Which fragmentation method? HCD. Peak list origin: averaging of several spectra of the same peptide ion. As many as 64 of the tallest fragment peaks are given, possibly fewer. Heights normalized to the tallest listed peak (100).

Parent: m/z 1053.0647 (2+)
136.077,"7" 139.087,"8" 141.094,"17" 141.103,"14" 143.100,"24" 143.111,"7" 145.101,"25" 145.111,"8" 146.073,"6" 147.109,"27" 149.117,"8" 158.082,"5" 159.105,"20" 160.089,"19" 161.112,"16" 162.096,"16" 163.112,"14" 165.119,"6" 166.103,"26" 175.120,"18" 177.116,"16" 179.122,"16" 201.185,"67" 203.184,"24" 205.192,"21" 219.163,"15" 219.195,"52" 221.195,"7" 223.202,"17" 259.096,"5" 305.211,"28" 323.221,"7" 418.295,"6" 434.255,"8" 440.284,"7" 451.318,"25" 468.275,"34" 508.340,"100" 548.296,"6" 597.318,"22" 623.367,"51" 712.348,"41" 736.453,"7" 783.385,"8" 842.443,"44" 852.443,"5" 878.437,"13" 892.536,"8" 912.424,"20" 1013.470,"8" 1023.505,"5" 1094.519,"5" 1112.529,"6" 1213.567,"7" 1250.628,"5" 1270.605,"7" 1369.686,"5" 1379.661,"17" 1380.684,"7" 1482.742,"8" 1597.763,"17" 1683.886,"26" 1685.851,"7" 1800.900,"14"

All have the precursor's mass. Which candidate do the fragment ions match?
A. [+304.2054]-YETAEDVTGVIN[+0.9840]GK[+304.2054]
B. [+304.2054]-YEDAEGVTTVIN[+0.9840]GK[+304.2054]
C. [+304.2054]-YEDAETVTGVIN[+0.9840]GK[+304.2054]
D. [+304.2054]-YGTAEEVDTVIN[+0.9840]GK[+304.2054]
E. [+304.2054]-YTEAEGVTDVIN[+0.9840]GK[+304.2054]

Answer: C, [+304.2054]-YEDAETVTGVIN[+0.9840]GK[+304.2054]. Counting the matched b and y ions gives 14 for A, 13 for B, 17 for C, 9 for D and 9 for E.

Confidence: near certain
Fragment matches: y1 +K[+304.2054] 451.318; y2 +G 508.340; y3 +N[+0.9840] 623.367; y4 +I 736.453; y6 +GV 892.536; b1 +[+304.2054]-Y 468.275; b2 +E 597.318; b3 +D 712.348; b4 +A 783.385; b5 +E 912.424; b6 +T 1013.470; b7 +V 1112.529; b8 +T 1213.567; b9 +G 1270.605; b10 +V 1369.686; b11 +I 1482.742; b12 +N[+0.9840] 1597.763; b7-H2O 1094.519; a1 440.284; immonium Y 136.077; whole tag 305.211